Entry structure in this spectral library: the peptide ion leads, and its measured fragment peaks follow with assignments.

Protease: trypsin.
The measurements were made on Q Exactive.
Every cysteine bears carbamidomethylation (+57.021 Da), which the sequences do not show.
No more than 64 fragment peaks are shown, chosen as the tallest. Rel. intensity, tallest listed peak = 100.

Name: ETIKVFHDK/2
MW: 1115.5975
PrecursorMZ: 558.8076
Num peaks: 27
120.082 2 immonium F
126.055 1
140.071 3
155.082 2
168.066 4
175.119 4
185.093 3
199.181 5
203.103 30 a2
231.098 89 b2
245.124 1
252.135 1
302.149 2
326.170 2 b3-H2O
344.182 18 b3
399.204 2
466.242 5
503.261 3
504.247 5
546.265 3 y4
563.295 31
600.312 7
642.334 8
643.322 11
660.347 100
773.431 18 y6
886.513 16 y7
Probability: 98%

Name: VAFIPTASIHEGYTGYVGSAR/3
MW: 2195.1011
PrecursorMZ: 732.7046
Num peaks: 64
102.055 2 immonium E
110.071 21 immonium H
120.081 100 immonium F
129.102 12
136.075 12 immonium Y
143.117 19 a2
147.113 3
169.096 3
171.113 40 b2
173.128 5 internal SI-CO
175.118 8 y1
181.096 6 internal PT-H2O
187.144 2
199.107 10 internal PT
201.123 2 internal SI
205.101 2
215.139 2
219.113 2 internal AF
227.101 2
233.165 18
235.119 1
242.112 3
248.161 2
251.150 2 internal IH
252.133 6 internal PTA-H2O
267.108 5 internal HE
268.164 2
270.144 5 internal PTA
273.159 18
286.103 2
318.180 33 b3
329.181 2
338.179 2 internal SIH
339.165 11
357.176 10 internal PTAS
390.207 3 y4
403.269 2
434.238 2
442.263 5
442.316 1
452.247 2
472.250 2 y5-NH3
489.276 2 y5
534.296 2
607.314 3 internal PTASIH
649.302 3
652.335 2 y6
709.355 3 y7
736.362 3
784.378 2 y15++
810.409 4 y8
826.388 2 y16-NH3++
834.905 2 y16++
874.416 3 y17-H2O++
973.459 4 y9
1029.741 2
1030.490 43 y10
1050.538 3
1159.538 36 y11
1296.598 58 y12
1409.659 3 y13
1765.832 29 y17
2117.092 3
2242.525 3
Probability: 99%

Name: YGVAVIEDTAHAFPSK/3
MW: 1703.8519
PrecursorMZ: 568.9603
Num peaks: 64
101.071 4
102.055 5 immonium E
110.072 19 immonium H
119.050 5
120.081 11 immonium F
128.107 12
130.086 7 y1-NH3
136.076 100 immonium Y
147.113 9 y1
157.098 11 y3-H2O++
169.134 2
171.113 13
173.129 18
183.113 7
185.165 6
187.145 33
193.098 4 a2
197.129 2
201.124 11
204.135 15
209.105 7
215.139 11
221.092 13 b2
223.107 6
228.134 7 internal GVA
233.164 3
234.146 2 y2
244.128 3
249.160 14
251.102 4
257.198 24
275.140 2
275.175 2
277.155 4
285.228 12
296.196 2
315.165 2
320.160 4 b3
331.198 9 y3
390.199 7
430.277 3
478.266 2 y4
491.248 12
492.738 2
674.327 2
696.344 3
718.375 10
734.860 2
772.325 3
808.392 2
815.406 3
847.416 6 b8
856.927 5
879.411 2
893.486 2
922.421 3
973.475 2 y9
978.467 2
984.468 8
1097.538 2
1102.508 11 y10
1260.620 3
1520.742 7
1798.863 4
Probability: 99%